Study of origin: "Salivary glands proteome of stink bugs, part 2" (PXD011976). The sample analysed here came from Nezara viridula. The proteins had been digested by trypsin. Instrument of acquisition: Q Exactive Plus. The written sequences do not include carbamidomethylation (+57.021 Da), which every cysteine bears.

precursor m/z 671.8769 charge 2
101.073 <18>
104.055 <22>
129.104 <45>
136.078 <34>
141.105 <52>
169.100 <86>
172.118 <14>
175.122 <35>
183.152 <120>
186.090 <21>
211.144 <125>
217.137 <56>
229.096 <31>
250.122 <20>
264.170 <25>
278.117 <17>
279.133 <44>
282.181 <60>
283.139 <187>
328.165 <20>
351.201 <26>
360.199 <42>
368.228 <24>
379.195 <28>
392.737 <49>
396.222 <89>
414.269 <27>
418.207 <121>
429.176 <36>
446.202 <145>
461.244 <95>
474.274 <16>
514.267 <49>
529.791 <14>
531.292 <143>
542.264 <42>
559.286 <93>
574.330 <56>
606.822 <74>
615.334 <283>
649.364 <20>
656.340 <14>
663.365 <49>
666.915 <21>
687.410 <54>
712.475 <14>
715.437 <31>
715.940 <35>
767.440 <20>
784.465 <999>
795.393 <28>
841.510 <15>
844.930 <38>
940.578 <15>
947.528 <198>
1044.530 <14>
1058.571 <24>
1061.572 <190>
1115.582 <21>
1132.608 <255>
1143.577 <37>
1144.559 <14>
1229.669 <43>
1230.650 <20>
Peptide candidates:
- LPANYPLLTGQR 0.99
Formula: C61H99N17O17; Calculated monoisotopic mass: 1341.7405 Da; Intensity explained: 74%; Backbone bonds with an ion: 9 of 11; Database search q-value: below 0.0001; From protein: H(+)-transporting two-sector ATPase (NEZAVI_LOCUS10149, A0A9P0HFF8); Location: 217-228; Stretches of unproven order: G10-R12
Identified fragments: {"136.078": "immonium Y", "211.144": "b2", "264.170": "b3-18", "282.181": "b3", "283.139": "internal PAN", "360.199": "y3", "368.228": "a4", "379.195": "b4-17", "392.737": "y7^2", "396.222": "b4", "446.202": "internal PANY", "461.244": "y4", "531.292": "y9^2", "542.264": "b5-17", "559.286": "b5", "574.330": "y5", "606.822": "y11-17^2", "615.334": "y11^2", "656.340": "b6", "663.365": "precursor-17^2", "687.410": "y6", "767.440": "y7-17", "784.465": "y7", "947.528": "y8", "1061.572": "y9", "1115.582": "y10-17", "1132.608": "y10", "1229.669": "y11"}